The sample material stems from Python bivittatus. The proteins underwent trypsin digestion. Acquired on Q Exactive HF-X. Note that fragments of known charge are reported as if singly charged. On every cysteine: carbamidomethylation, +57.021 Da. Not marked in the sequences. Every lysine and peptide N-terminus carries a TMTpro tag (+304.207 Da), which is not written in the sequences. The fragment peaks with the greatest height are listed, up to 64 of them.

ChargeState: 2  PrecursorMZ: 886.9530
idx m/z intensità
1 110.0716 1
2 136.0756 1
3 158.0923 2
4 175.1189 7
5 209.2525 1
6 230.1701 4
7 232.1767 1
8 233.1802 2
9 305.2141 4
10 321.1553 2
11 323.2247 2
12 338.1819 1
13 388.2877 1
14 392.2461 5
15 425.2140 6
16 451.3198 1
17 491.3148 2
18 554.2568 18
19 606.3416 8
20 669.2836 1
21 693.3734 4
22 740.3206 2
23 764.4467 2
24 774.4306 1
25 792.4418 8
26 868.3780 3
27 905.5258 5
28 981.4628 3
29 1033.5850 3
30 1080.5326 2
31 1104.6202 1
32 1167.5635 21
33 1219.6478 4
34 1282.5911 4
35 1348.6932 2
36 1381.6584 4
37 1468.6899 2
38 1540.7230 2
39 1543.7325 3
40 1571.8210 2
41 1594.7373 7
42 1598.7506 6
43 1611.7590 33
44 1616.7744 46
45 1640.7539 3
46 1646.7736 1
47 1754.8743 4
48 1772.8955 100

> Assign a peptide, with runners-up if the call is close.
SVDSVIQADESYR
Estimated probability: 99%
Other possibilities: none

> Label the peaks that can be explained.
175.1189: y1+ +R; 338.1819: y2+ +Y; 425.2140: y3+ +S; 554.2568: y4+ +E; 669.2836: y5+ +D; 740.3206: y6+ +A; 868.3780: y7+ +Q; 981.4628: y8+ +I; 1080.5326: y9+ +V; 1167.5635: y10+ +S; 1282.5911: y11+ +D; 1381.6584: y12+ +V; 392.2461: b1+ +S; 491.3148: b2+ +V; 606.3416: b3+ +D; 693.3734: b4+ +S; 792.4418: b5+ +V; 905.5258: b6+ +I; 1033.5850: b7+ +Q; 1104.6202: b8+ +A; 1219.6478: b9+ +D; 1348.6932: b10+ +E; 158.0923: y1-NH3+; 321.1553: y2-NH3+; 774.4306: b5-H2O+; 764.4467: a5+; 1772.8955: parent+; 136.0756: Imm-Y; 305.2141: intact tag

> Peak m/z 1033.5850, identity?
For m/z 1033.5850, the assignment is b7+: the first 7 residues (SVDSVIQ), charge 1+.

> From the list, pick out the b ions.
b1, b2, b3, b4, b5, b6, b7, b8, b9 and b10.

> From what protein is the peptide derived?
Caspase-3 (CASP3, A0A9F2NVF4), residues 109 to 121.